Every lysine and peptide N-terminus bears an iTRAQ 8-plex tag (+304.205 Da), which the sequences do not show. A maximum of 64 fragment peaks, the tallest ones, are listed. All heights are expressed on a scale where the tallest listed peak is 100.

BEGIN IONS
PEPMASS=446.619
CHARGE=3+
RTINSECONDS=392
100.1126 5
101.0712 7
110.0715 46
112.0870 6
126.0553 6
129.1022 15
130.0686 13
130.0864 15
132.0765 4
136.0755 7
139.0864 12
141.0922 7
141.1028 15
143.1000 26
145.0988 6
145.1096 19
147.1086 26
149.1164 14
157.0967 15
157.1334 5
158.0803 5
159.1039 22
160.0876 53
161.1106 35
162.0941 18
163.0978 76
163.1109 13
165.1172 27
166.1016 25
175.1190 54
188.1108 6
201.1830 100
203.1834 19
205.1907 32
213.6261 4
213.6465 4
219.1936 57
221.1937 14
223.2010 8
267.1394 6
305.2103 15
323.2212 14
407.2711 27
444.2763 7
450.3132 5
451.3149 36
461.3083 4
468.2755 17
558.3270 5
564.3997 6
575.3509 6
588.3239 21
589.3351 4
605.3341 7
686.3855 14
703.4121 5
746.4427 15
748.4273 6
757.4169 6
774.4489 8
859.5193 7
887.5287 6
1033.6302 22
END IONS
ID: RGGQALK
Match confidence: 0.90
Theoretical neutral mass: 1336.8400 Da
Matched intensity: 12%
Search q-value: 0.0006
Precursor neutral mass: 1336.835 Da
Fragment assignments: 101.0712 -> immonium Q; 112.0870 -> immonium R-NH3; 305.2103 -> cleaved tag; 444.2763 -> b6++; 451.3149 -> y1+; 461.3083 -> b1+; 558.3270 -> b3-NH3+; 564.3997 -> y2+; 575.3509 -> b3+; 686.3855 -> b4-NH3+; 703.4121 -> b4+; 757.4169 -> b5-NH3+; 774.4489 -> b5+; 887.5287 -> b6+

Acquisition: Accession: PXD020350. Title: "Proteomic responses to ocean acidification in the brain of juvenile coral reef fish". Sample organism: Acanthochromis polyacanthus. Sample conditions: material: whole brain; time: juvenile, 5 weeks old; extract: protein, tryptic peptides, SCX fractionated; mixed channels: control and elevated CO2 (short-term, long-term, inter-generational) for sensitive and tolerant parental phenotypes. Proteolytic enzyme: trypsin. The instrument in this experiment was Q Exactive HF.